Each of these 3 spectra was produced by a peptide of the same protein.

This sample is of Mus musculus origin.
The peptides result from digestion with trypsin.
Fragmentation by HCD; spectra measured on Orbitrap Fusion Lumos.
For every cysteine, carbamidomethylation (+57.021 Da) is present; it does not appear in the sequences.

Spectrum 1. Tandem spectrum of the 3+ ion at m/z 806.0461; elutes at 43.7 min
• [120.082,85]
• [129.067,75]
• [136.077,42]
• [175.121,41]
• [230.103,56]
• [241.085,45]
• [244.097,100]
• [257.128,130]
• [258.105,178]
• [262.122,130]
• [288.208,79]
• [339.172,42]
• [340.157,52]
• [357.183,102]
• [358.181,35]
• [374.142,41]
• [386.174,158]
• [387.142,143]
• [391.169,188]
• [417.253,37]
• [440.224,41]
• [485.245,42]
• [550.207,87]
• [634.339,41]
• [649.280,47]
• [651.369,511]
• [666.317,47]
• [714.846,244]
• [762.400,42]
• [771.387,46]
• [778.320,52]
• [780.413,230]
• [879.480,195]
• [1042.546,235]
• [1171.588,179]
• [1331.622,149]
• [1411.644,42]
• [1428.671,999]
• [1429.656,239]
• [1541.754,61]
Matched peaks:
  175.121 y(1)
  288.208 y(2)
  417.253 y(3)
  651.369 y(5)
  780.413 y(6)
  879.480 y(7)
  1042.546 y(8)
  1171.588 y(9)
  1331.622 y(10)
  666.317 y(10)++
  1428.671 y(11)
  714.846 y(11)++
  1541.754 y(12)
  771.387 y(12)++
  129.067 b(2)
  257.128 b(3)
  386.174 b(4)
  485.245 b(5)
  634.339 y(5)-NH3
  762.400 y(6)-H2O
  1411.644 y(11)-NH3
  358.181 a(4)
  244.097 NE internal
  262.122 FN internal
  339.172 QEV-H2O internal
  357.183 QEV internal
  387.142 PCE internal
  391.169 FNE internal
  550.207 PCEY internal
  649.280 PCEYV internal
  778.320 PCEYVE internal
  120.082 imm(F)
  136.077 imm(Y)
Peptide call: GAQEVFNELPCEYVEPHELR
Match confidence: confident, 99%
Could also be: -

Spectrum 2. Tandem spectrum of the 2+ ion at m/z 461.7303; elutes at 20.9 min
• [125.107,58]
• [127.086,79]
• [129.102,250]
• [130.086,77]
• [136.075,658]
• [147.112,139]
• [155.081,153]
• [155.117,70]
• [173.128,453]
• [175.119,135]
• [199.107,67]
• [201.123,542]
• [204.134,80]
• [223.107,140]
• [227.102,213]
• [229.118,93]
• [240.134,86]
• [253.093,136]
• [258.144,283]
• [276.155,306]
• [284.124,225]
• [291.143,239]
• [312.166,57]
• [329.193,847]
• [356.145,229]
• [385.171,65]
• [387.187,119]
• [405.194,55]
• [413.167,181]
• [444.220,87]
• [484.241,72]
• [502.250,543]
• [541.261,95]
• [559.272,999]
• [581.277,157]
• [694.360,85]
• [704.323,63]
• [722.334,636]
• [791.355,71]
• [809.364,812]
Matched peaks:
  147.112 y(1)
  276.155 y(2)
  405.194 y(3)
  502.250 y(4)
  559.272 y(5)
  722.334 y(6)
  809.364 y(7)
  201.123 b(2)
  129.102 y(1)-H2O
  130.086 y(1)-NH3
  258.144 y(2)-H2O
  387.187 y(3)-H2O
  484.241 y(4)-H2O
  541.261 y(5)-H2O
  704.323 y(6)-H2O
  791.355 y(7)-H2O
  173.128 a(2)
  127.086 GP-CO internal
  155.081 GP internal
  199.107 PE-CO internal
  227.102 PE internal
  284.124 GPE internal
  356.145 PEE internal
  413.167 GPEE internal
  136.075 imm(Y)
Peptide call: LSYGPEEK
Match confidence: confident, 99%
Could also be: -
Probable co-eluting peptide: DIIHDPGR [z=2] - y(1) 175.119, b(2) 229.118, y(3) 329.193, y(4) 444.220, y(5) 581.277, y(6) 694.360

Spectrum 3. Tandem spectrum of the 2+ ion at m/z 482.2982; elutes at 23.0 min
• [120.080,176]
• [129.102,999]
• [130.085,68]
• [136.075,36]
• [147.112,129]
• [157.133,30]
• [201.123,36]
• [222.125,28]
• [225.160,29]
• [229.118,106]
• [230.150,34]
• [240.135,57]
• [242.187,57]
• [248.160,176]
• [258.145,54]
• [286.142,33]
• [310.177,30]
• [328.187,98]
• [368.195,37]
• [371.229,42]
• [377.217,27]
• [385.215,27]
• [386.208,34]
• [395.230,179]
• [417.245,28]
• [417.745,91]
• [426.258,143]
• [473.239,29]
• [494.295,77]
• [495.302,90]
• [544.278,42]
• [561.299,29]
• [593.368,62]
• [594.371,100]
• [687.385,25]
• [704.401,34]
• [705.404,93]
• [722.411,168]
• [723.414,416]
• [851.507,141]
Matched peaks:
  147.112 y(1)
  248.160 y(2)
  395.230 y(3)
  494.295 y(4)
  593.368 y(5)
  722.411 y(6)
  242.187 b(2)
  371.229 b(3)
  129.102 y(1)-H2O
  130.085 y(1)-NH3
  230.150 y(2)-H2O
  377.217 y(3)-H2O
  704.401 y(6)-H2O
  417.245 y(7)-NH3++
  225.160 b(2)-NH3
  310.177 EVV-H2O internal
  328.187 EVV internal
  120.080 imm(F)
Peptide call: LKEVVFTK
Match confidence: confident, 99%
Could also be: -

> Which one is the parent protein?
Alpha-aminoadipic semialdehyde synthase, mitochondrial (Aass, Q99K67).

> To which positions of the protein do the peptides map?
GAQEVFNELPCEYVEPHELR (230-249), LKEVVFTK (779-786), LSYGPEEK (826-833).

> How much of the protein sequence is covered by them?
36 of 926 residues (4%).